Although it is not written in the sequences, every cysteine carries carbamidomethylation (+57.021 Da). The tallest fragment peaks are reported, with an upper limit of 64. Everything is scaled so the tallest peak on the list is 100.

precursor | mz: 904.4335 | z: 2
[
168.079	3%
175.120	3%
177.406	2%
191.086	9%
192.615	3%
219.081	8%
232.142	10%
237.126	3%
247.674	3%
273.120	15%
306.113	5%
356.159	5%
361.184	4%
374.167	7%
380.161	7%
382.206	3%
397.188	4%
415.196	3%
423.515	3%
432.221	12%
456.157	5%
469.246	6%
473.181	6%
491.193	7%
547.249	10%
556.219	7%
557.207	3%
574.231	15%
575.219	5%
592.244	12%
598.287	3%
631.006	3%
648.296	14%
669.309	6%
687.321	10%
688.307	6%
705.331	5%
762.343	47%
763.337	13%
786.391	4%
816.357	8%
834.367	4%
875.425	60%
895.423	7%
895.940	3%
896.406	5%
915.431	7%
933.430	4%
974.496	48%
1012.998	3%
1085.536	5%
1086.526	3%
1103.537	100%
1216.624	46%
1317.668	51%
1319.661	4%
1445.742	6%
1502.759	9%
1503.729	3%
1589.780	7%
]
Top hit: SMSGQTIEVINTDAEGR, 60% or SMSGQTIEIVNTDAEGR, 15%
Observed mass: 1806.852 Da
Interpreted peaks for the first candidate: 175.120 (y1) | 232.142 (y2) | 361.184 (y3) | 432.221 (y4) | 547.249 (y5) | 648.296 (y6) | 762.343 (y7) | 875.425 (y8) | 974.496 (y9) | 1103.537 (y10) | 1216.624 (y11) | 1317.668 (y12) | 1445.742 (y13) | 1502.759 (y14) | 1589.780 (y15) | 219.081 (b2) | 306.113 (b3) | 491.193 (b5) | 592.244 (b6) | 705.331 (b7) | 834.367 (b8) | 933.430 (b9) | 415.196 (y4-NH3) | 1085.536 (y10-H2O) | 786.391 (y15-H2O 2+) | 473.181 (b5-H2O) | 574.231 (b6-H2O) | 575.219 (b6-NH3) | 687.321 (b7-H2O) | 688.307 (b7-NH3) | 816.357 (b8-H2O) | 915.431 (b9-H2O) | 191.086 (a2) | 895.423 (p-H2O 2+) | 273.120 (internal SGQ) | 374.167 (internal SGQT)

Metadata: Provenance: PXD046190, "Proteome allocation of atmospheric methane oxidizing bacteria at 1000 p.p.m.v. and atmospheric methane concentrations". The study covers Methylocystis rosea SV97 and Methylocapsa palsarum. The study asks how atmospheric methane-oxidizing bacteria adjust their proteome to grow on air. Filter cultures of three strains (Methylocapsa gorgona MG08, Methylocystis rosea SV97, Methylocapsa palsarum NE2) were grown on air (~1.9 p.p.m.v. CH4) for seven months or on ~1000 p.p.m.v. CH4 in air for two weeks. Their proteomes were compared by label-free LC-MS/MS. Conditions of this sample: strain: MG08; material: cells from filter culture. Peptides were generated by digestion with trypsin. Which instrument and fragmentation? Orbitrap Exploris 480 and HCD.